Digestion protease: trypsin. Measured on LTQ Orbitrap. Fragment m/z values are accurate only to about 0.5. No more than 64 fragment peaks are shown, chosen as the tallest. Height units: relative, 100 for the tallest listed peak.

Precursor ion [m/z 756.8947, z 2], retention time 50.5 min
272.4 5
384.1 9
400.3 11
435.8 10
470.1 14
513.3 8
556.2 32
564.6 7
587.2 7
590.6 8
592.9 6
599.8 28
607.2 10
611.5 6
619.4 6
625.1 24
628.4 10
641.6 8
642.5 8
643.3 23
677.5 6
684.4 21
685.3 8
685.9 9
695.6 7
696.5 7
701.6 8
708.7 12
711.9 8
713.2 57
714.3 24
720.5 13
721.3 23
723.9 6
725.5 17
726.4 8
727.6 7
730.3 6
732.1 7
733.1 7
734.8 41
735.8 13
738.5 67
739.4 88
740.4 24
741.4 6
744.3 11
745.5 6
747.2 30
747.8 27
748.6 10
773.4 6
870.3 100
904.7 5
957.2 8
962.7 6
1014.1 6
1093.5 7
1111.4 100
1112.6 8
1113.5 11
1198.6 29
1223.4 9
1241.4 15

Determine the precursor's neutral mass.
Taking the proton mass 1.00728 off the m/z and then multiplying by 2 gives 1511.775 Da.

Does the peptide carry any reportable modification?
No, none to report.

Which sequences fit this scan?
AGSVSPGSPPYLQPR
Match probability: 99%

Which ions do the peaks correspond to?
[(384.1, "b5-H2O"), (400.3, "y3"), (435.8, "y7^2"), (513.3, "y4"), (556.2, "b7"), (599.8, "y11^2"), (625.1, "b8-H2O"), (643.3, "b8"), (721.3, "y14^2"), (747.8, "precursor-H2O^2"), (773.4, "y6"), (870.3, "y7"), (1093.5, "y10-H2O"), (1111.4, "y10"), (1112.6, "y10 isotope"), (1113.5, "b12"), (1198.6, "y11"), (1241.4, "b13")]

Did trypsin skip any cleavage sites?
The peptide contains none.

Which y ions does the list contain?
y3, y4, y6, y7, y10, y11 and y14.

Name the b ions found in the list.
b7, b8, b12 and b13.